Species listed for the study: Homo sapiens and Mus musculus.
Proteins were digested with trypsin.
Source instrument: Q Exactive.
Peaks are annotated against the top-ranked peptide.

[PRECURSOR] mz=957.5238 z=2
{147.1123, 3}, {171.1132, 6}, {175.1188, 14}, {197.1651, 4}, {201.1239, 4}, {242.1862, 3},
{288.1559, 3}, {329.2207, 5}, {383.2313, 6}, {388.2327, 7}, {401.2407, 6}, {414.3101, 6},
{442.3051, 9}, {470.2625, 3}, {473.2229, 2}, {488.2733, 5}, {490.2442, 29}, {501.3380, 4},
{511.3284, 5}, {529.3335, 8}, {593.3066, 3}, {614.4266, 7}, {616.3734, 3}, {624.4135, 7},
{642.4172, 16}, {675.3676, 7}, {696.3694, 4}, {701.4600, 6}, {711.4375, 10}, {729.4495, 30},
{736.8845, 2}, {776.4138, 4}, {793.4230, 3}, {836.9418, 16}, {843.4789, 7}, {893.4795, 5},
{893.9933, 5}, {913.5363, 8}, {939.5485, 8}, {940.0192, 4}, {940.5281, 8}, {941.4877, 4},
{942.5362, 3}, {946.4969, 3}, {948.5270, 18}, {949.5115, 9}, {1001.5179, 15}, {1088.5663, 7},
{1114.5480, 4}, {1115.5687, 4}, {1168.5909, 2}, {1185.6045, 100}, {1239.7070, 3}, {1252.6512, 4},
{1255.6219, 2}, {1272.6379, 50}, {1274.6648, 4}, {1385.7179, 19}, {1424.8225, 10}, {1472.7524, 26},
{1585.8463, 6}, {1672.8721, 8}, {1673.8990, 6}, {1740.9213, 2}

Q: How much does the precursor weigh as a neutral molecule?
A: 1913.033 Da, i.e. (m/z − 1.00728) × 2.

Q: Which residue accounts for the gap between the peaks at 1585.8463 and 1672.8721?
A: The separation is 87.0258, consistent with serine (S) at residue mass 87.0320.

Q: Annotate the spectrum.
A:
mz,ion
175.1188,y1 +R
490.2442,y4 +PSM
675.3676,y6 +GK
776.4138,y7 +T
1001.5179,y9 +PQ
1088.5663,y10 +S
1185.6045,y11 +P
593.3066,y11^2
1272.6379,y12 +S
1385.7179,y13 +L
1472.7524,y14 +S
736.8845,y14^2
1585.8463,y15 +L
793.4230,y15^2
1672.8721,y16 +S
836.9418,y16^2
893.4795,y17^2 +L
242.1862,b2 +KL
329.2207,b3 +S
442.3051,b4 +L
529.3335,b5 +S
642.4172,b6 +L
729.4495,b7 +S
913.5363,b9 +PS
1239.7070,b12 +PQT
1424.8225,b14 +GK
473.2229,y4-NH3
1168.5909,y11-NH3
1255.6219,y12-NH3
511.3284,b5-H2O
624.4135,b6-H2O
711.4375,b7-H2O
414.3101,a4
501.3380,a5
614.4266,a6
701.4600,a7
948.5270,precursor-H2O^2
201.1239,internal-LS
288.1559,internal-SLS
401.2407,internal-LSLS

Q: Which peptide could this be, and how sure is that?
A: KLSLSLSPSPQTGKPSMR (confident)

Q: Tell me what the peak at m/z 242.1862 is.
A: The ion b2 gives the peak at m/z 242.1862; it corresponds to the first 2 residues (KL), charge 1+.

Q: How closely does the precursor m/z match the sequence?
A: Taking 957.5275 as the calculated m/z, the error equals -3.9 ppm.

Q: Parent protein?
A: Sperm-associated antigen 5 (SPAG5, Q96R06, Homo sapiens), residues 6 to 23.

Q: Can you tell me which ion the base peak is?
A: The ion y11 gives the peak at m/z 1185.6045; it corresponds to the last 11 residues (PSPQTGKPSMR), charge 1+.